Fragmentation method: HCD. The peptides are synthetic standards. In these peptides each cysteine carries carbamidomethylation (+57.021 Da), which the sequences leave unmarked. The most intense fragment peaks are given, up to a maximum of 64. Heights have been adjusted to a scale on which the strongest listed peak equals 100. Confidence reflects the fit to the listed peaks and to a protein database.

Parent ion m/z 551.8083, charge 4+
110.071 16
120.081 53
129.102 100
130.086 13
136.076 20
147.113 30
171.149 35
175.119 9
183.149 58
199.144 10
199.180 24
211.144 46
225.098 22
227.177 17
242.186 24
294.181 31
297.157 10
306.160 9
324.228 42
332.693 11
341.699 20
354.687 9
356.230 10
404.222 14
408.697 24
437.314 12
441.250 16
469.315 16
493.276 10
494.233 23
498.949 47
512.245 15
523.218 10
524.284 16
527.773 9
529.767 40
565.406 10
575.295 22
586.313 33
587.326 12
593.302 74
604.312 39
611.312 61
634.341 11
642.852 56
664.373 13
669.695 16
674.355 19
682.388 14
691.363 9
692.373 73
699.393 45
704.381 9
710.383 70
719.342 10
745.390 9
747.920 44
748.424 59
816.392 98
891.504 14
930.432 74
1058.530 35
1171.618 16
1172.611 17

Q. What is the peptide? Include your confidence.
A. VVSHTSVPLLLKNPDYFFK
Match confidence: very high, 99%
Also possible: none close

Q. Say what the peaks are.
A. 110.071 = imm. H, 120.081 = imm. F, 129.102 = y1-H2O+, 130.086 = y1-NH3+, 136.076 = imm. Y, 147.113 = y1+, 171.149 = a2+, 183.149 = int(PL-CO), 199.144 = b2+, 199.180 = int(LL-CO), 211.144 = int(PL), 225.098 = int(SH), 227.177 = int(LL), 242.186 = int(LK), 294.181 = y2+, 297.157 = b6-H2O++, 306.160 = b6++, 324.228 = int(PLL), 356.230 = int(LKN), 404.222 = b8++, 408.697 = y6++, 437.314 = int(PLLL), 441.250 = y3+, 469.315 = int(LLKN), 498.949 = y12+++, 523.218 = int(PDYF), 524.284 = b5+, 529.767 = y8++, 565.406 = int(PLLLK), 586.313 = y9++, 593.302 = b6-H2O+, 604.312 = y4+, 611.312 = b6+, 634.341 = y10-NH3++, 642.852 = y10++, 682.388 = a7+, 692.373 = b7-H2O+, 699.393 = y11++, 710.383 = b7+, 719.342 = y5+, 747.920 = y12++, 748.424 = y12++ iso1, 816.392 = y6+, 891.504 = y15++, 930.432 = y7+, 1058.530 = y8+, 1171.618 = y9+

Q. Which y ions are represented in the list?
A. y1, y2, y3, y4, y5, y6, y7, y8, y9, y10, y11, y12 and y15.

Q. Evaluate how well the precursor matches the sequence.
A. m/z calculated: 551.8083. Resulting error: 0.0 ppm.